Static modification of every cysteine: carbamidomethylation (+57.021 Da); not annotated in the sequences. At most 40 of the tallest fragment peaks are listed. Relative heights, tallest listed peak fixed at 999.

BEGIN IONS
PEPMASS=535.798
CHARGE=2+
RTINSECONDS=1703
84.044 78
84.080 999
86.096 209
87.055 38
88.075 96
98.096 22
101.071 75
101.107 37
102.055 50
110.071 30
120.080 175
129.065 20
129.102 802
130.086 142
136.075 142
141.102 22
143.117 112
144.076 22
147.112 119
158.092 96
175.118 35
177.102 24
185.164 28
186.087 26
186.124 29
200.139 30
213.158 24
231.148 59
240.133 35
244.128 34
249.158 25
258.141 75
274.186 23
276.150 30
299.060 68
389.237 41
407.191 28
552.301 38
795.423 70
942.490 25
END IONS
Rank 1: KFSGVYLEK, 0.99
Modified residues: none
Calculated monoisotopic mass: 1069.5808 Da
Share of listed intensity explained: 76%
Backbone bonds with an ion: 5 of 8
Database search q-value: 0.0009
Precursor neutral mass: 1069.581 Da
Peak annotations: 84.044: imm. E-H2O; 84.080: imm. K-NH3; 86.096: imm. L/I; 101.107: a1; 102.055: imm. E; 120.080: imm. F; 129.102: y1-H2O; 130.086: y1-NH3; 136.075: imm. Y; 147.112: y1; 244.128: int SGV; 258.141: y2-H2O; 389.237: y3; 407.191: int SGVY; 552.301: y4; 795.423: y7; 942.490: y8

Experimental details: Recorded for this sample: genotype: wild type. Proteins were subjected to digestion with trypsin. Fragmentation type: HCD.